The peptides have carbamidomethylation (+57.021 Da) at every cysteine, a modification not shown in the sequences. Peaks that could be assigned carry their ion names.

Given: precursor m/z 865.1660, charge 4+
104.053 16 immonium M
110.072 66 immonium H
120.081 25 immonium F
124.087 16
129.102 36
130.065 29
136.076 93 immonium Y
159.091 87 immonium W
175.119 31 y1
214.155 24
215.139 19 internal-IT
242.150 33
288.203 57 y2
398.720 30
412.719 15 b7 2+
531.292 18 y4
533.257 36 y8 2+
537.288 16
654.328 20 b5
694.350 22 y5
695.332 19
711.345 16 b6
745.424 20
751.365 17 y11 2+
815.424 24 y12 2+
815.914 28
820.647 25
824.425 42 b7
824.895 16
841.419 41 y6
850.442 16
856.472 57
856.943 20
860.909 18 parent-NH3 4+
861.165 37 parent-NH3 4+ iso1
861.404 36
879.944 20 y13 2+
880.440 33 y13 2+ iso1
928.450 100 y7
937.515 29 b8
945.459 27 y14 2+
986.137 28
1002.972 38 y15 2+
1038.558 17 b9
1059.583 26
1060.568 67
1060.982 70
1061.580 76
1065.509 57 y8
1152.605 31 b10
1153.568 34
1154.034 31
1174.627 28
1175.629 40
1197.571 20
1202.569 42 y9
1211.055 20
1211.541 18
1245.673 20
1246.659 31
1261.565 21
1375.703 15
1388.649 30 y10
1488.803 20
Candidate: YPIE[Methyl]HGIITNWDDMEKIWHHSFYNELR (80%)

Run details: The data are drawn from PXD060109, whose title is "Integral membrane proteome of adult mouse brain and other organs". organism=Mus musculus. Experimental condition: genotype: wild type; material: bladder; extract: integral membrane fraction (carbonate-extracted); time: adult. Protease for the digest: trypsin.